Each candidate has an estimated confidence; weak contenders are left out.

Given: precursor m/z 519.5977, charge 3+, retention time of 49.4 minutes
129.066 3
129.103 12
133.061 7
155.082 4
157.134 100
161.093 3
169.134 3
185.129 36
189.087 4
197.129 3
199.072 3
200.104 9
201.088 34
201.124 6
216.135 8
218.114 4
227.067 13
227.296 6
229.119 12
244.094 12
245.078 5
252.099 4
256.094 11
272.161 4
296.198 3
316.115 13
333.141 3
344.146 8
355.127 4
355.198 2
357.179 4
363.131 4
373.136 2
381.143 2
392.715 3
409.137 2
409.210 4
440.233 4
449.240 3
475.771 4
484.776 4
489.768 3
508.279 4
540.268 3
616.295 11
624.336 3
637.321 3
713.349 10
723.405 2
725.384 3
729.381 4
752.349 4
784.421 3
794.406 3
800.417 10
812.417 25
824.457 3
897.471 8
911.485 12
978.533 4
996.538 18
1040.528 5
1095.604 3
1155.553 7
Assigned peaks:
157.134: a2
161.093: ST-CO internal
169.134: PV-CO internal
185.129: b2
189.087: ST internal
197.129: PV internal
200.104: y2-H2O
201.088: y2-NH3
201.124: LS internal
216.135: SK internal
218.114: y2
227.067: ED-H2O internal
229.119: VE internal
244.094: DQ internal
245.078: ED internal
272.161: b3
296.198: PVV internal
316.115: y3-NH3
333.141: y3
344.146: VED internal
355.127: EDQ-H2O internal
355.198: b4-H2O
373.136: EDQ internal
409.210: PDPV internal
440.233: b9-H2O^2+
449.240: b9^2+
489.768: b10-H2O^2+
508.279: PDPVV internal
540.268: y10-H2O^2+
637.321: PDPVVE internal
800.417: b8
897.471: b9
978.533: b10-H2O
996.538: b10
1095.604: b11
Possible peptides:
1. ALSTSKPDPVVEDQA | near certain, 99%
Theoretical neutral mass: 1555.7730 Da; Error: -1.1 ppm; Explained intensity: 68%; Backbone bonds with an ion: 8 of 14; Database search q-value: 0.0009; Precursor neutral mass: 1555.771 Da; Order not fixed by the main ion series: A1-L2, T4-D8, Q14-A15

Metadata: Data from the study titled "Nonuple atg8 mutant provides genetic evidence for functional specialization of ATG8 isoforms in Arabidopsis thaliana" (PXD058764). The biological source of the sample is Arabidopsis thaliana. The sample: strain: Col-0; material: seedlings, 7-day-old; extract: streptavidin pull-down of biotinylated proteins, on-bead trypsin digest. Protease: trypsin. Which instrument and fragmentation? Orbitrap Exploris 480 and HCD.